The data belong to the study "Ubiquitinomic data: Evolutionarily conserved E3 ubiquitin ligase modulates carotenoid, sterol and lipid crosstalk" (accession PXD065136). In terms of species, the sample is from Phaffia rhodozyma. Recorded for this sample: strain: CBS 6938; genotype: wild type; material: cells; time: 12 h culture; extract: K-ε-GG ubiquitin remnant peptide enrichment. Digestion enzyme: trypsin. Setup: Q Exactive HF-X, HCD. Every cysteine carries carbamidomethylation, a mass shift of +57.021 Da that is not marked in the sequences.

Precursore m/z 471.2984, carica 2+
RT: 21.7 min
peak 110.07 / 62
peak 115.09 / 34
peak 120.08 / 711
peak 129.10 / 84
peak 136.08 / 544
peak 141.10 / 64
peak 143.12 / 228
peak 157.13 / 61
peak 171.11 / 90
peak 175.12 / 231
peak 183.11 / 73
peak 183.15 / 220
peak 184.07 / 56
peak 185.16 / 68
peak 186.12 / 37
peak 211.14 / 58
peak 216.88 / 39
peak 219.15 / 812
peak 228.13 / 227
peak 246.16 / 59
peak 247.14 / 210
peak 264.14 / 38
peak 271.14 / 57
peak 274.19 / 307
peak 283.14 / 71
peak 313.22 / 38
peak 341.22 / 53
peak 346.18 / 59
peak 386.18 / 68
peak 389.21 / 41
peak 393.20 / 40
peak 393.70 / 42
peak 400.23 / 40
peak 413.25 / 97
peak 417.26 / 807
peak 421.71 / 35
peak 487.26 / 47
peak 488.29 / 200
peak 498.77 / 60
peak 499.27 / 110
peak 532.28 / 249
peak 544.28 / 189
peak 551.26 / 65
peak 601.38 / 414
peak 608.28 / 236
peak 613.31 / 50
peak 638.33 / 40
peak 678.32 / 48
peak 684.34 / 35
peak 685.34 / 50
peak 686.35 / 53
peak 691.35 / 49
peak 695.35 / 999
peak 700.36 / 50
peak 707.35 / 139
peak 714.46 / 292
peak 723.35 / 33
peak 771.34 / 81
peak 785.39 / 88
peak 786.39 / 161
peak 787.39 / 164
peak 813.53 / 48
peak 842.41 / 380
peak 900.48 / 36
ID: GAVILK(gg)AR (confidence 99%)
Matched intensity: 15% | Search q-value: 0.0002 | Source protein: Synaptic vesicle transporter SVOP and related transporters (Major facilitator superfamily) (A0A0F7SPV3) | Position in protein: 264-271 | Protein's organism: Phaffia rhodozyma | Precursor neutral mass: 940.582 Da | Residues whose order the peaks leave open: G1-A2
Assignments: 175.12 is y1+, 246.16 is y2+, 488.29 is y3+, 601.38 is y4+, 714.46 is y5+, 813.53 is y6+, 228.13 is b3+, 341.22 is b4+, 313.22 is a4+